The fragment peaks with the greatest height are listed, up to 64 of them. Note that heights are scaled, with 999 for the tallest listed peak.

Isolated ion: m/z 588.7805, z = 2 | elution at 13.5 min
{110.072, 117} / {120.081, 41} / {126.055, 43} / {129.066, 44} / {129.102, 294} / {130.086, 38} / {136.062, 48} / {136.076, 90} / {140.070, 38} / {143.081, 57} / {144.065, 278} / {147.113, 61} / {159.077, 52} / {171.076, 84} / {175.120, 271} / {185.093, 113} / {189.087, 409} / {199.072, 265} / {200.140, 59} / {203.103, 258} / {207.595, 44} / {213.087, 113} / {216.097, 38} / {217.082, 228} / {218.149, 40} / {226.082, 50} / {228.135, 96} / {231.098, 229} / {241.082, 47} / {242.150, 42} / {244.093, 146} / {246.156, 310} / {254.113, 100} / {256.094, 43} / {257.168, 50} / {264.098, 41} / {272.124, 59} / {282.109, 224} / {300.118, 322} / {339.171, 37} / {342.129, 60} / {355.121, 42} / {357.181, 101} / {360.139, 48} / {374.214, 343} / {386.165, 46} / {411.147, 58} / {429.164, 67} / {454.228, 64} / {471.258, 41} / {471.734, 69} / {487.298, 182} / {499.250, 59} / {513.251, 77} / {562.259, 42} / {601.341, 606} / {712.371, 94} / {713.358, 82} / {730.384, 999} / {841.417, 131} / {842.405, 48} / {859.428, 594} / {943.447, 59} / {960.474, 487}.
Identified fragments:
y(1)	175.120
y(2)	246.156
y(3)	374.214
y(4)	487.298
y(5)	601.341
y(6)	730.384
y(7)	859.428
y(8)	960.474
b(2)	217.082
y(6)-H2O	712.371
y(6)-NH3	713.358
y(7)-H2O	841.417
y(7)-NH3	842.405
y(8)-NH3	943.447
y(8)-H2O²⁺	471.734
b(2)-H2O	199.072
b(3)-H2O	300.118
b(4)-H2O	429.164
a(2)	189.087
int(TT-H2O)	185.093
int(NL-CO)	200.140
int(TT)	203.103
int(TE-H2O)	213.087
int(EN-CO)	216.097
int(EN-H2O)	226.082
int(NL)	228.135
int(TE)	231.098
int(LQ)	242.150
int(EN)	244.093
int(TEE-H2O)	342.129
int(TEE)	360.139
Top candidate: DTTEENLQAR
Conf.: 99%
Modified residues: none
Chemical formula: C46H77N15O21
Precursor mass error: +3.9 ppm
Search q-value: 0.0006
Order not shown by the fragments: D1-T2

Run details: Proteins were digested with trypsin. How were the spectra acquired? On Q Exactive, using HCD.